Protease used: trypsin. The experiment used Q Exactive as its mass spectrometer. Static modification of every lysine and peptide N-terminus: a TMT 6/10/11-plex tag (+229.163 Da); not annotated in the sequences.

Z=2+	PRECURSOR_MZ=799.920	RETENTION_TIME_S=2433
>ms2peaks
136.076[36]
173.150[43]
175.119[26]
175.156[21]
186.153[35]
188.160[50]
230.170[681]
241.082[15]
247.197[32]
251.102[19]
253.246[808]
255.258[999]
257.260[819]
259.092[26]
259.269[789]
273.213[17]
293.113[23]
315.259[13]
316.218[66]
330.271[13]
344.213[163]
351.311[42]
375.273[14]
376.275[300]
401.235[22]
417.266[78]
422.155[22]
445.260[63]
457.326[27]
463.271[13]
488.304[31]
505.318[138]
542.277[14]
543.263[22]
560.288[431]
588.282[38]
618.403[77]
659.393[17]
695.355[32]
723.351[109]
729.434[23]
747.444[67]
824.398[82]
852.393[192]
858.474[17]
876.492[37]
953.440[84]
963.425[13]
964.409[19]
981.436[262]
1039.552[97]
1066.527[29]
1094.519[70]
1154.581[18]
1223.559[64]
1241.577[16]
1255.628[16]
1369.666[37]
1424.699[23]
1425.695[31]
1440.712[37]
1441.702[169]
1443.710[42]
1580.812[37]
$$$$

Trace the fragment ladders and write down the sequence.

Taking the precursor at m/z 799.920 with its charge of 2+, we get a neutral mass of 1597.825 Da.

y series, read from the C-terminus, beginning at water plus a proton (19.018):
y1 376.275: +357.257 = K(+229.16)
y2 505.318: +129.043 = E
y3 618.403: +113.085 = L/I
y4 747.444: +129.041 = E
y5 876.492: +129.048 = E
y6 1039.552: +163.060 = Y
y7 1154.581: +115.029 = D
y8 1255.628: +101.047 = T
Mass difference, last y ion to MH+: 343.20 = N with the terminal +229.16

b series, N-terminal end first, starting from the mass of a proton (1.007):
b1 344.213: +343.206 = N with the terminal +229.16
b2 445.260: +101.047 = T
b3 560.288: +115.028 = D
b4 723.351: +163.063 = Y
b5 852.393: +129.042 = E
b6 981.436: +129.043 = E
b7 1094.519: +113.083 = L/I
b8 1223.559: +129.040 = E
From the final b ion to the full peptide (MH+, water subtracted): 357.26 = K(+229.16)

Calculated mass 1597.824 Da; matched peptide NTDYEEIEK. Note that the steps do not separate L from I.

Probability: 99%
Fragment matches: 230.17 [cleaved tag], 560.29 [b3], 376.28 [y1], 981.44 [b6], 852.39 [b5], 344.21 [b1], 505.32 [y2], 723.35 [b4], 1039.55 [y6], 953.44 [a6], 824.40 [a5], 417.27 [a2], 618.40 [y3], 1094.52 [b7], 747.44 [y4], 316.22 [a1], 1223.56 [b8], 445.26 [b2], 876.49 [y5], 136.08 [imm(Y)], 695.36 [a4], 1066.53 [a7], 729.43 [y4-H2O], 422.16 [internal-YEE], 543.26 [b3-NH3], 964.41 [b6-NH3], 1154.58 [y7], 858.47 [y5-H2O], 1255.63 [y8], 542.28 [b3-H2O], 963.43 [b6-H2O]